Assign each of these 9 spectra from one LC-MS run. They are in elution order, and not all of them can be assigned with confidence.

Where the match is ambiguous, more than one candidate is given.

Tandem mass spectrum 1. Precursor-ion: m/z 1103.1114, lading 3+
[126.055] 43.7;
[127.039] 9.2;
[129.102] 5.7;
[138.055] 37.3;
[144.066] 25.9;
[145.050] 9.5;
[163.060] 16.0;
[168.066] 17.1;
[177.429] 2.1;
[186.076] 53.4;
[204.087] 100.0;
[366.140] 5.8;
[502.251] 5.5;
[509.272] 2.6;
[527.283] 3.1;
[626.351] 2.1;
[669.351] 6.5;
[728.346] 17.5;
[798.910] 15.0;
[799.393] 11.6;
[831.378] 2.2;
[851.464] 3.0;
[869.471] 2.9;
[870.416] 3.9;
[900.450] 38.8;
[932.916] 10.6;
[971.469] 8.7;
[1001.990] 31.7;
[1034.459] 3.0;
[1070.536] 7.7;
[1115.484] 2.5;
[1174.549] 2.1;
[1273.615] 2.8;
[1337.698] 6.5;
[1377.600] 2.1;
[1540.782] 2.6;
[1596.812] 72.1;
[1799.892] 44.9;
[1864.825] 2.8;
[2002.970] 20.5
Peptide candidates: no peptide assigned

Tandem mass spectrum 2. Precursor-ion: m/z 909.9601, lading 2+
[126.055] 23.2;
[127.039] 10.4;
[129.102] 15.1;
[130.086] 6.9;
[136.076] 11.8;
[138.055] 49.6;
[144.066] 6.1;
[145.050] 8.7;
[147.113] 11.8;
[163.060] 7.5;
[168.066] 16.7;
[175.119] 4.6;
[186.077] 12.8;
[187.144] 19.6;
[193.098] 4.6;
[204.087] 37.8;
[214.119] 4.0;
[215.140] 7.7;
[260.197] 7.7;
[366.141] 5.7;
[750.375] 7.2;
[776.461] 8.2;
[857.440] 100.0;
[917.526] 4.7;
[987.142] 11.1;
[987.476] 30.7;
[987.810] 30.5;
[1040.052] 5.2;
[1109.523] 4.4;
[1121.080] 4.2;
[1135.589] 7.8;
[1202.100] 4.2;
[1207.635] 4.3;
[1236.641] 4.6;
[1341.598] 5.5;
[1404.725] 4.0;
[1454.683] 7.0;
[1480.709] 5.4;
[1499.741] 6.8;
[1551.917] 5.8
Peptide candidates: unassigned

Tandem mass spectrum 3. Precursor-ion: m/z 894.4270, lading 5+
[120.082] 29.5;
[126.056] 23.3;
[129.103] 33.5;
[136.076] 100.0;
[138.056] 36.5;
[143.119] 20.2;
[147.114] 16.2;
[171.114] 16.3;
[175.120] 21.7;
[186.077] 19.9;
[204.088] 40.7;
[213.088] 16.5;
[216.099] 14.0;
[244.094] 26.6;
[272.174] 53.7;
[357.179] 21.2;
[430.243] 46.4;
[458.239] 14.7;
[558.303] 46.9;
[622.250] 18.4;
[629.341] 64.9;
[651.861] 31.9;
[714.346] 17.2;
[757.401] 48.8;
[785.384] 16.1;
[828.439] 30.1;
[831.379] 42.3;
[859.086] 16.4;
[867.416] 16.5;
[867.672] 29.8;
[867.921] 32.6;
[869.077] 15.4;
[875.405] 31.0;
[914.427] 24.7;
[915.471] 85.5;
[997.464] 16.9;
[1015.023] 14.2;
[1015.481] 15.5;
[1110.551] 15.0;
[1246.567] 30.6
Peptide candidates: unassigned

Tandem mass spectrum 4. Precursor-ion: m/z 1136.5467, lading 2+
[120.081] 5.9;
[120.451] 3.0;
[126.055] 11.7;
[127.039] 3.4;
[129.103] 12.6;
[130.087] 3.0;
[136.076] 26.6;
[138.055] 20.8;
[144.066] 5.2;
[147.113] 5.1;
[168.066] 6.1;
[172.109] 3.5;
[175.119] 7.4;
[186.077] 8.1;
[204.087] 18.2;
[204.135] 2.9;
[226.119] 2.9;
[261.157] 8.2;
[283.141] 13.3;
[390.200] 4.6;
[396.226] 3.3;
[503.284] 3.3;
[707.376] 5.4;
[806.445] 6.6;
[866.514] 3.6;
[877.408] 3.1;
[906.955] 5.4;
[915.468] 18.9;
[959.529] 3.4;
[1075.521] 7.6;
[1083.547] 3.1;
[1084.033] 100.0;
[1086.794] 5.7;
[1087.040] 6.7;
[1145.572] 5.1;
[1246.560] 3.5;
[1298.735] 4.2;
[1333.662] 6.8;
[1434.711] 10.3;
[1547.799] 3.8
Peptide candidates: not identified

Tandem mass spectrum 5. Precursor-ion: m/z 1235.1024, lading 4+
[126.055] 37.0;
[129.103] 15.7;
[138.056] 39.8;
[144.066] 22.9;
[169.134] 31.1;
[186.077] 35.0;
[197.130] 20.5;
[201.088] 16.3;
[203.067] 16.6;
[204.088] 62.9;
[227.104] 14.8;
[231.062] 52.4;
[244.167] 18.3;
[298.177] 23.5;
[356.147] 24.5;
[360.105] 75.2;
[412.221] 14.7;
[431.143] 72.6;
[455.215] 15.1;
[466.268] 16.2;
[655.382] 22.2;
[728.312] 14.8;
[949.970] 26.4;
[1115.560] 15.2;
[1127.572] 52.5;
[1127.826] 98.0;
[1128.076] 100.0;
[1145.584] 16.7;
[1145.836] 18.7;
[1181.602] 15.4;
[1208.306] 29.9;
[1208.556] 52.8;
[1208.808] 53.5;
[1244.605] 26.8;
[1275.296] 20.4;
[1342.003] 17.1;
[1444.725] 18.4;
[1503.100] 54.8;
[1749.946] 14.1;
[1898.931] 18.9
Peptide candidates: none found

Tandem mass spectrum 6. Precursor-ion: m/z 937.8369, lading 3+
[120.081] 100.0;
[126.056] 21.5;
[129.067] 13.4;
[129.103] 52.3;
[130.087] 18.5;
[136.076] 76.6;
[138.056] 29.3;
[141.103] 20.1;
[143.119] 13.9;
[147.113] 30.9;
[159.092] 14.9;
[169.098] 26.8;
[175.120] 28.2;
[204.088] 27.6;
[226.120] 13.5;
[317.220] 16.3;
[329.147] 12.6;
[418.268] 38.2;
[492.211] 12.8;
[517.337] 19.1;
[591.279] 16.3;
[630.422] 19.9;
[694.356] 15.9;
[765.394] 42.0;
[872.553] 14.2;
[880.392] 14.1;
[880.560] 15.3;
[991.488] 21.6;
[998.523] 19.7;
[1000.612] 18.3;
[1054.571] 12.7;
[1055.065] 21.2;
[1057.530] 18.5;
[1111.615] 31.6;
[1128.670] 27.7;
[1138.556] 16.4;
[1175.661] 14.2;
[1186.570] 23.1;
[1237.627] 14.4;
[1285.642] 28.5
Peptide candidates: unassigned

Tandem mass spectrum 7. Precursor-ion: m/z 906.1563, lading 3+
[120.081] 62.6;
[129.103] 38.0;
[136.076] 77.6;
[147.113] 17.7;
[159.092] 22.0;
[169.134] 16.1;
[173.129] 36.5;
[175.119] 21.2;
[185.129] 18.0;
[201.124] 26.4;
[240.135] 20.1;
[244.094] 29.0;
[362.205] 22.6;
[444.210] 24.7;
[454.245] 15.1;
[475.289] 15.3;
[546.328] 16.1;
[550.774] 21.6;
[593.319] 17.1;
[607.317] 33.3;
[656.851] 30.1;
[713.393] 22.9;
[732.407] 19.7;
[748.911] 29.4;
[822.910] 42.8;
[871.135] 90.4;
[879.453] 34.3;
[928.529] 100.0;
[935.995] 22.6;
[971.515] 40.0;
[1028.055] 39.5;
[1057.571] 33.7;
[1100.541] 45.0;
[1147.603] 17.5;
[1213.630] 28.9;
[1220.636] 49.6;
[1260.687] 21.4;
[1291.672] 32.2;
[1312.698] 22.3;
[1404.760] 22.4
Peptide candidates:
* TLDIVWEQLGEVLYELIQANLEK, probability 35%
* GSLASAGKPASTLASLAGLLREHSHER, probability 20%
* other, probability 45%
Another sequence also explains some of the peaks.
Peak assignments under the best match:
129.103  y1-H2O
136.076  immonium Y
147.113  y1
159.092  immonium W
928.529  y8
1057.571  y9
1220.636  y10

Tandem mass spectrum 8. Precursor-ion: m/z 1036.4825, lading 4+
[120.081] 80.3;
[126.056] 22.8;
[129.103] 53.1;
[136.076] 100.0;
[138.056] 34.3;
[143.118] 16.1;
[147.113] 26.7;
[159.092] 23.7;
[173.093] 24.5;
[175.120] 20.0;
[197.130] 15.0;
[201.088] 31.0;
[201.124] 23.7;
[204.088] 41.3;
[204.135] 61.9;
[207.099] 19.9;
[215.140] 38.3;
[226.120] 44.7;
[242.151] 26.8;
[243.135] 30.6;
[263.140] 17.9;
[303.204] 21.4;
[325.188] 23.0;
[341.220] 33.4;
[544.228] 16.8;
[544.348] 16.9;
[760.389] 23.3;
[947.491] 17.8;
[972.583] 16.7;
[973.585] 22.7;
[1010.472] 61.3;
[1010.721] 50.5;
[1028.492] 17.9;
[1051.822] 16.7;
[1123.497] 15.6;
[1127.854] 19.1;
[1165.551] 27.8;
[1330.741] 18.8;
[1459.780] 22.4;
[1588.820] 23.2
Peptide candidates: unassigned

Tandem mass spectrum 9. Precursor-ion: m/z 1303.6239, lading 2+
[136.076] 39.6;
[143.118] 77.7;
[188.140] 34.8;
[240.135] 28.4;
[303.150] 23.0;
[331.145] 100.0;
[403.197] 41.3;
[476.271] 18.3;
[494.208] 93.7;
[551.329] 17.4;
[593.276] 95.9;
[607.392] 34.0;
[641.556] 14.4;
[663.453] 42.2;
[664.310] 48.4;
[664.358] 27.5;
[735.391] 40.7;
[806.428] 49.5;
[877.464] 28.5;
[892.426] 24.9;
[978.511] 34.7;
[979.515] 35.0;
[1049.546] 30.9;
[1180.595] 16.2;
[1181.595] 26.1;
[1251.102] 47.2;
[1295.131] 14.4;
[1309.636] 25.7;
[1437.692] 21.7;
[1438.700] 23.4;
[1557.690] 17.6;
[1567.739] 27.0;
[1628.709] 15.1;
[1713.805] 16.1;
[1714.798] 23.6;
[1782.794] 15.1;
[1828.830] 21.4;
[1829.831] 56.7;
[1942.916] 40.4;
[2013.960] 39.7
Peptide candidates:
* LC[+57.0215]YVALDFEQEMQTAAASTSLEK with an M+1 precursor, probability 90%
Monoisotopic mass: 2604.2088 Da
Intensity explained: 19%
Bond coverage: 6 of 22
Peak assignments:
136.076  immonium Y
476.271  y4
664.358  y6
735.391  y7
806.428  y8
877.464  y9
978.511  y10
979.515  y10 isotope

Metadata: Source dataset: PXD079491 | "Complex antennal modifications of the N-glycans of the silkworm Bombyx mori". The sample originates from Bombyx mori. The study characterises the N-glycome and N-glycoproteome of the silkworm Bombyx mori larvae and pupae, including virus-susceptible and virus-resistant strains, and finds glucuronylated and phosphorylcholine-modified glycans. The deposited run is a HILIC-enriched tryptic glycopeptide sample used to identify which proteins carry these glycans. Sample details: extract: HILIC glycopeptide enrichment, trypsin in-solution digest. Digestion protease: trypsin. MS2 spectra: HCD, acquired on Q Exactive HF.